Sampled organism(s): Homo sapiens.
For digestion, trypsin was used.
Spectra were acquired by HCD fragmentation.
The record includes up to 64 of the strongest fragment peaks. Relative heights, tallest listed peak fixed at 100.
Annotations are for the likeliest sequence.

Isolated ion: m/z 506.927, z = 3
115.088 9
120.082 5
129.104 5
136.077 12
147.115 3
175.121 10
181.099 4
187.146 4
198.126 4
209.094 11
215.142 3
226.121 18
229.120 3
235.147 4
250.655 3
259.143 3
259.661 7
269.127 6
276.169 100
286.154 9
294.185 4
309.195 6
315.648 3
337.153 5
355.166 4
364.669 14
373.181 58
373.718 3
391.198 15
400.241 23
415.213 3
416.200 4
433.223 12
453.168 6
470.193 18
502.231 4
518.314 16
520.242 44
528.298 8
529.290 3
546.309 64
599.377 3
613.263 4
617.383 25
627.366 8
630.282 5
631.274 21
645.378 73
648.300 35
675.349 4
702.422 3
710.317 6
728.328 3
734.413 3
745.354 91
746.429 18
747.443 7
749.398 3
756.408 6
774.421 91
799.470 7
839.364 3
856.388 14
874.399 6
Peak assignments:
y1 175.121
y2 276.169
y3 391.198
y4 520.242
y5 648.300
y6 745.354
y6++ 373.181
y7 874.399
b2 286.154
b3 433.223
b4 546.309
b5 645.378
b6 774.421
y2-NH3 259.143
y4-H2O 502.231
y5-NH3 631.274
y5-H2O++ 315.648
y6-NH3 728.328
y6-NH3++ 364.669
y7-H2O 856.388
b2-NH3 269.127
b3-H2O 415.213
b3-NH3 416.200
b4-H2O 528.298
b5-H2O 627.366
b6-H2O 756.408
a4 518.314
a5 617.383
a6 746.429
int. PQ-CO 198.126
int. PQ 226.121
int. VE 229.120
int. EPQ-H2O 337.153
int. EPQ 355.166
int. PQED 470.193
F immonium 120.082
ID: ERFLVEPQEDTR
Certainty: 99%
Mods: none
Calculated monoisotopic mass: 1517.7474 Da
Intensity explained: 84%
Bonds covered: 10 of 11
From protein: Ubiquitin carboxyl-terminal hydrolase 11 (USP11, P51784)
Protein positions: 230-241
Organism: Homo sapiens
Order not fixed by the main ion series: E1-R2